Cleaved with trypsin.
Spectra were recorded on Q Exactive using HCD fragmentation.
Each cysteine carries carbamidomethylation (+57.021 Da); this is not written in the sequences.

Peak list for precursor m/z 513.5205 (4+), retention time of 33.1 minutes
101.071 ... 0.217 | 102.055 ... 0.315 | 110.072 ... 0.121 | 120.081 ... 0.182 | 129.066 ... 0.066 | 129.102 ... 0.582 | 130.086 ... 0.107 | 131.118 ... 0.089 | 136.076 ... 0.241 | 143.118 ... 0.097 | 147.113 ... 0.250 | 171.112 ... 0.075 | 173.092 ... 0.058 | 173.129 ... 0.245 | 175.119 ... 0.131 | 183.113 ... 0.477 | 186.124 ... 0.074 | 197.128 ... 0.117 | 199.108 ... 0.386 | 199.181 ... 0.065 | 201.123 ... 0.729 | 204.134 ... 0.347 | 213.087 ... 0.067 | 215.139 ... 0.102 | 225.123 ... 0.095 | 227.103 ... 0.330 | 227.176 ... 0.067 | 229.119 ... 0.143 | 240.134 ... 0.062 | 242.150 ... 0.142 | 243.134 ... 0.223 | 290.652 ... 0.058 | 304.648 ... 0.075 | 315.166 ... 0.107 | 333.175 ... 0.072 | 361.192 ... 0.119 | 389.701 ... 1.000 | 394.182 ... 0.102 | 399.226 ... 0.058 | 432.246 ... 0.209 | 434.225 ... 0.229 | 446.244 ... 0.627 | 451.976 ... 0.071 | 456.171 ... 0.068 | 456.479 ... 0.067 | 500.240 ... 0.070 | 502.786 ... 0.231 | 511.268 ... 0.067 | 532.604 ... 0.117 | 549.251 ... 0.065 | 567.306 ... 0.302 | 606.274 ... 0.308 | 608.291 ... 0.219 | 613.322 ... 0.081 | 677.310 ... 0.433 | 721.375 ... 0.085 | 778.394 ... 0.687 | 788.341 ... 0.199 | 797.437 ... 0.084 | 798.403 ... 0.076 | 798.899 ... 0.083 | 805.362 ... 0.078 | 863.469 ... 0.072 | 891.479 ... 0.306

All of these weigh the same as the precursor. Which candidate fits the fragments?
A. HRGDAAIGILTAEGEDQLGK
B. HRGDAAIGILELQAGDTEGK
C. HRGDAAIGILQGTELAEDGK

Answer: B

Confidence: 99%
Labelled peaks: Q immonium 101.07, E immonium 102.06, H immonium 110.07, int(AG) 129.07, y1-H2O 129.10, y1-NH3 130.09, int(IG-CO) 143.12, y1 147.11, int(IG) 171.11, y2-H2O 186.12, int(IL-CO) 199.18, y2 204.13, int(LE-CO) 215.14, int(LE-H2O) 225.12, int(IL) 227.18, int(LQ) 242.15, int(LE) 243.13, b6(2+) 304.65, y3-H2O 315.17, y3 333.18, b7(2+) 361.19, b8(2+) 389.70, y8-H2O(2+) 394.18, y4 434.23, b9(2+) 446.24, b10(2+) 502.79, y5 549.25, b11(2+) 567.31, y6 606.27, b6 608.29, y7 677.31, b7 721.38, b8 778.39, y8-NH3 788.34, y8 805.36, b9 891.48